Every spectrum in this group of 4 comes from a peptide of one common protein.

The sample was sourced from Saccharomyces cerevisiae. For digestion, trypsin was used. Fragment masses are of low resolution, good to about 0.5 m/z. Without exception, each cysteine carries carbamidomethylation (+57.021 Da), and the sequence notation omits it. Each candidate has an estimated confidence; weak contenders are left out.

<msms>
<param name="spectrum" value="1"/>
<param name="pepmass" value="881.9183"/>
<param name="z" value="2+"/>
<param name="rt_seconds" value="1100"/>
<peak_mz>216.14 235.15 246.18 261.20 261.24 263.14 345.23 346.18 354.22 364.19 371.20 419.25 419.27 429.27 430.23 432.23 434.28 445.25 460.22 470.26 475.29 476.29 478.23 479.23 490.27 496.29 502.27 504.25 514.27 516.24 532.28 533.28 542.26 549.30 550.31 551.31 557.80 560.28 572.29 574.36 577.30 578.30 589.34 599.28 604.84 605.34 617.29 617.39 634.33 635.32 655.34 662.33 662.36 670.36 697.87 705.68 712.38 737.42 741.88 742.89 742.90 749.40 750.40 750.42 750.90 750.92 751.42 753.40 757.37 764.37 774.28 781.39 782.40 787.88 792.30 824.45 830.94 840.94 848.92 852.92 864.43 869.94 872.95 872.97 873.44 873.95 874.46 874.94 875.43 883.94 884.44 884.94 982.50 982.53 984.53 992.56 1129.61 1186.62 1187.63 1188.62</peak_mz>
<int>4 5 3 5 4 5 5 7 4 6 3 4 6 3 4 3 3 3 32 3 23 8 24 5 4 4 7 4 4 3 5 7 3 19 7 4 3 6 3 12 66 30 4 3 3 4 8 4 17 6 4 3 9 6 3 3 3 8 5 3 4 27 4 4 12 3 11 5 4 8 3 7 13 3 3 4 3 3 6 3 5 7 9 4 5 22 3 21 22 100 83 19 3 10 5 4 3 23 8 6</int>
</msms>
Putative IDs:
1. DFTNVGFTGSYVDVNK, 99%
Peaks accounted for: 235.15 a2 | 261.20 y2 | 263.14 b2 | 346.18 b3-H2O | 364.19 b3 | 460.22 b4-H2O | 475.29 y4 | 476.29 y4 13C | 478.23 b4 | 479.23 b4 13C | 549.30 a5 | 560.28 b5-NH3 | 574.36 y5 | 577.30 b5 | 578.30 b5 13C | 617.29 b6-NH3 | 634.33 b6 | 635.32 b6 13C | 737.42 y6 | 750.90 y14++ | 753.40 a7 | 764.37 b7-NH3 | 781.39 b7 | 824.45 y7 | 872.95 parent-H2O++ | 982.53 y9 | 1129.61 y10 | 1186.62 y11 | 1187.63 y11 13C

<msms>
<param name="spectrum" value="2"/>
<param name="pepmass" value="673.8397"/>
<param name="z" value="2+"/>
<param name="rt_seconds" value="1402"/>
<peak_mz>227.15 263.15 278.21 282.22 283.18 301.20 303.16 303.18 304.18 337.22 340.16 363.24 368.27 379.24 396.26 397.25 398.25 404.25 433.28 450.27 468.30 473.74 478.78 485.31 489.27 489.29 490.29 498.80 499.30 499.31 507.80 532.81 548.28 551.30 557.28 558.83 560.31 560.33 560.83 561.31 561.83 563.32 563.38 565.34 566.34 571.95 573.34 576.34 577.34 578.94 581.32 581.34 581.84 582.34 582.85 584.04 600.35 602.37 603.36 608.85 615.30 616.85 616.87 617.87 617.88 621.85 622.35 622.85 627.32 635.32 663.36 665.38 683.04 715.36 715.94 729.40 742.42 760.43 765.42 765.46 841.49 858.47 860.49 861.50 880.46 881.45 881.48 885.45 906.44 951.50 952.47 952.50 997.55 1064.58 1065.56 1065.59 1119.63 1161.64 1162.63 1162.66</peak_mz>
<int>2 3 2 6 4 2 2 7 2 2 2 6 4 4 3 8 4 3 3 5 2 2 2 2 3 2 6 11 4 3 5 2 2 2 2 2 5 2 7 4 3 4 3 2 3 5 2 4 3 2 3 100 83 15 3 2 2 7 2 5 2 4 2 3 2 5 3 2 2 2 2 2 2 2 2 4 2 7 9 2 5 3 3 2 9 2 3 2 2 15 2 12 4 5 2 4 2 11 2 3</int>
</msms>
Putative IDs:
1. NAPLADYLSVHF, 99%
Peaks accounted for: 283.18 b3 | 303.18 y2 | 368.27 a4 | 379.24 b4-NH3 | 396.26 b4 | 450.27 b5-NH3 | 489.27 y4 | 581.34 y10++ | 602.37 y5 | 603.36 y5 13C | 765.42 y6 | 841.49 b8-NH3 | 858.47 b8 | 880.46 y7 | 881.45 y7 13C | 951.50 y8 | 952.47 y8 13C | 1064.58 y9 | 1065.56 y9 13C | 1161.64 y10 | 1162.63 y10 13C

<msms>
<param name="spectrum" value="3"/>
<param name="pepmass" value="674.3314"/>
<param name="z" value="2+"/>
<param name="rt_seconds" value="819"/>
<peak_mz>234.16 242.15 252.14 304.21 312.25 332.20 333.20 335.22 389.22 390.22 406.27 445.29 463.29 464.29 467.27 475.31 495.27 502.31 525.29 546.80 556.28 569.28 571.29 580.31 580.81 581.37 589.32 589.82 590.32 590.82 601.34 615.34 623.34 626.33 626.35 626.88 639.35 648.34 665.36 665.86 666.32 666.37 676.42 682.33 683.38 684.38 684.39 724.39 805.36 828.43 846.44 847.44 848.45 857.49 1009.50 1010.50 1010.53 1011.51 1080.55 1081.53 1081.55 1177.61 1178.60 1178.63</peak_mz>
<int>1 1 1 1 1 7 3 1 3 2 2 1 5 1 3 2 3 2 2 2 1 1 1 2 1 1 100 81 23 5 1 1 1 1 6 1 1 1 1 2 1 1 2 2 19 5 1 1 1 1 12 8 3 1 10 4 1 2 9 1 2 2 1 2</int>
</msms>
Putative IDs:
1. GIPAYYGYGGTTK, 99%
Peaks accounted for: 332.20 y3-NH3 | 389.22 y4-NH3 | 463.29 y5 | 464.29 y5 13C | 502.31 b5 | 589.32 y11++ | 626.35 y6 | 683.38 y7 | 684.38 y7 13C | 846.44 y8 | 847.44 y8 13C | 1009.50 y9 | 1010.50 y9 13C | 1080.55 y10 | 1081.53 y10 13C | 1177.61 y11 | 1178.60 y11 13C

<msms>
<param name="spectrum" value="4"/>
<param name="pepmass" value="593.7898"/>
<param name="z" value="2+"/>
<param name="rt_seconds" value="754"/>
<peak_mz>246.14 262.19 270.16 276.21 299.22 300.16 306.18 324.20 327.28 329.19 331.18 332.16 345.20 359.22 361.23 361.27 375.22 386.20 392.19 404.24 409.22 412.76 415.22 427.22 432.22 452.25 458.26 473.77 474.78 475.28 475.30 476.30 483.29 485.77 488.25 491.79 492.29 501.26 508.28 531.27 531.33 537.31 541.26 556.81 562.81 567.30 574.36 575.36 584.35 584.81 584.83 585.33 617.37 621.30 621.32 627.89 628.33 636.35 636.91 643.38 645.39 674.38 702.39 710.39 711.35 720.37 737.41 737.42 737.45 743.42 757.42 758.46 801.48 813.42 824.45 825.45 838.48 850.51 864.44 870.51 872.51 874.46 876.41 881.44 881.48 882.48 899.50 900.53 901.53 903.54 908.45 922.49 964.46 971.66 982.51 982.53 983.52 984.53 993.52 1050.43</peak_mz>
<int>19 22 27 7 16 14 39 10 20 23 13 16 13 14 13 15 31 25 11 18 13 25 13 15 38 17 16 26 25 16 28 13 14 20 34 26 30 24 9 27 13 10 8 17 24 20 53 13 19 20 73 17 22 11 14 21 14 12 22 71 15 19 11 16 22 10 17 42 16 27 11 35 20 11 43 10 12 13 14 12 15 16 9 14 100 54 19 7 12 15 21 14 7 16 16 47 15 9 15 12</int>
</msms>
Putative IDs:
1. GFTGSYVDVNK, 99%
Peaks accounted for: 306.18 b3 | 345.20 b4-H2O | 432.22 b5-H2O or y8-H2O++ | 458.26 y4-NH3 | 475.30 y4 | 574.36 y5 | 575.36 y5 13C | 584.83 parent-H2O++ | 720.37 y6-NH3 | 737.42 y6 | 824.45 y7 | 825.45 y7 13C | 864.44 y8-NH3 | 881.48 y8 | 882.48 y8 13C | 908.45 b9-H2O | 964.46 y9-H2O | 982.53 y9 | 983.52 y9 13C

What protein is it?
Probable circularly permuted 1,3-beta-glucanase YJL171C (TOH1, P46992).

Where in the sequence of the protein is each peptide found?
DFTNVGFTGSYVDVNK (29-44), GFTGSYVDVNK (34-44), NAPLADYLSVHF (68-79), GIPAYYGYGGTTK (192-204).

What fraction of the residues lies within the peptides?
The coverage comes to 41 of 396 residues, or 10%.